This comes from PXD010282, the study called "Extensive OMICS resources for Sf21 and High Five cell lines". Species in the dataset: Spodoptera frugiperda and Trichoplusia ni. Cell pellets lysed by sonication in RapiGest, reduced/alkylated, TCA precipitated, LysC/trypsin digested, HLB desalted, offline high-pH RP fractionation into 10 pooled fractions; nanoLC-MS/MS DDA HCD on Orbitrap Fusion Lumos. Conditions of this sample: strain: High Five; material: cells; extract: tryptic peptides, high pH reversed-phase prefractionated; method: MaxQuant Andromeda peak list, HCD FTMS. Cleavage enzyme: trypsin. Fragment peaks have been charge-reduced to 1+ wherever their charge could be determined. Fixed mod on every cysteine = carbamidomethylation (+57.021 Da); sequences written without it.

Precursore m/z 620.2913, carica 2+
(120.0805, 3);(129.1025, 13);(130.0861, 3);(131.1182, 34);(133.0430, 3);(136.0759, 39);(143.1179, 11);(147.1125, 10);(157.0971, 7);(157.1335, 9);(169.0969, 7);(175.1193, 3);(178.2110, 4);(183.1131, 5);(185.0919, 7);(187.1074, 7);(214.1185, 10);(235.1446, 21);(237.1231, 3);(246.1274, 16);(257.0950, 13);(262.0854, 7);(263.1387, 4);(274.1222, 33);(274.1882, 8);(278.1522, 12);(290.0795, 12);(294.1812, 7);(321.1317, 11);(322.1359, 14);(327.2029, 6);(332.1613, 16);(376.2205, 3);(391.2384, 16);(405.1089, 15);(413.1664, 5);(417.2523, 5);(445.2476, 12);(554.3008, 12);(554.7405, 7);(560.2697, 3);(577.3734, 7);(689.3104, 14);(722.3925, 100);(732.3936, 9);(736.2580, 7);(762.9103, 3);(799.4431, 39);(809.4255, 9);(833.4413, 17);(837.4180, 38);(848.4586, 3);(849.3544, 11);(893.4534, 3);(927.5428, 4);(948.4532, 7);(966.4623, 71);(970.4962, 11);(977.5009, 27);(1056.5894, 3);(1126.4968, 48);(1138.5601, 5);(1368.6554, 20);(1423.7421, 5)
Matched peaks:
mz,ion
129.1025,y1-H2O
130.0861,y1-NH3
133.0430,imm. C(cam)
136.0759,imm. Y
147.1125,y1
169.0969,int(PA)
246.1274,a2
262.0854,int(CE-CO)
274.1222,b2
278.1522,y2
290.0795,int(CE)
332.1613,int(PAY)
391.2384,y3
405.1089,int(CED)
413.1664,int(EDPA)
445.2476,int(PAYL)
554.3008,y4
554.7405,y9-H2O(2+)
722.3925,y6
837.4180,y7
948.4532,y8-H2O
966.4623,y8
1126.4968,y9
Call: LCEDPAYLMK (prob. 99%)
Formula: C54H86N12O17S2; Calculated mass: 1238.5675 Da; Bond coverage: 8 of 9; Source protein: NEDD8-activating enzyme E1 catalytic subunit (LOC113506420, A0A7E5WX37); Residues: 368-377; Protein's organism: Trichoplusia ni; Residues whose order the peaks leave open: P5-A6